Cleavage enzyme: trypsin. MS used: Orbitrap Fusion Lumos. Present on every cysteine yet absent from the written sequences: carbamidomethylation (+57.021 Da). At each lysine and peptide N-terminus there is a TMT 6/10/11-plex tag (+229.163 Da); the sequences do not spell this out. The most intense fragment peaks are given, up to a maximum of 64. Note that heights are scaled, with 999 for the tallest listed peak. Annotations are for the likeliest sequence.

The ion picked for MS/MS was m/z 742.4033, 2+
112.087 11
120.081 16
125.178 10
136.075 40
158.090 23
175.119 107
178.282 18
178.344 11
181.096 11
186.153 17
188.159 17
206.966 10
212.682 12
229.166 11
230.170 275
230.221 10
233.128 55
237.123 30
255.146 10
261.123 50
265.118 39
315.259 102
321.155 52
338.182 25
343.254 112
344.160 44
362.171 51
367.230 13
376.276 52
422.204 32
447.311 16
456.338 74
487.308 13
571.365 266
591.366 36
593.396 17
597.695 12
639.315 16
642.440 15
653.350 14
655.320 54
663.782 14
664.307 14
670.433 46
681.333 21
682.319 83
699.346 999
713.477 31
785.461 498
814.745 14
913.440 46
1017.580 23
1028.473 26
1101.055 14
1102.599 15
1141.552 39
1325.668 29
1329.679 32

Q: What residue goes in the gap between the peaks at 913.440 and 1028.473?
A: Spacing 115.033 -> aspartate (D), residue mass 115.027.

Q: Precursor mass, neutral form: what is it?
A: It comes to 1482.792 Da, via (m/z − 1.00728) × 2.

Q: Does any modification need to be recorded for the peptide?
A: Negative.

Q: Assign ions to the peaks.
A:
175.119,y1 +R
338.182,y2 +Y
699.346,y5 +PYT
913.440,y7 +VD
1028.473,y8 +D
1141.552,y9 +L
343.254,b1 +L
456.338,b2 +L
571.365,b3 +D
670.433,b4 +V
785.461,b5 +D
158.090,y1-NH3
321.155,y2-NH3
422.204,y3-NH3
681.333,y5-H2O
682.319,y5-NH3
315.259,a1
642.440,a4
233.128,int(PY-CO)
237.123,int(YT-CO)
261.123,int(PY)
265.118,int(YT)
344.160,int(PYT-H2O)
362.171,int(PYT)
112.087,imm(R-NH3)
136.075,imm(Y)
230.170,whole tag

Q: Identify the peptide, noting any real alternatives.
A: LLDVDPYTYR
Posterior probability: 0.99

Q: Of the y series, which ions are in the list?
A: y1, y2, y5, y7, y8 and y9.

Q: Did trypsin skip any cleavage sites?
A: No.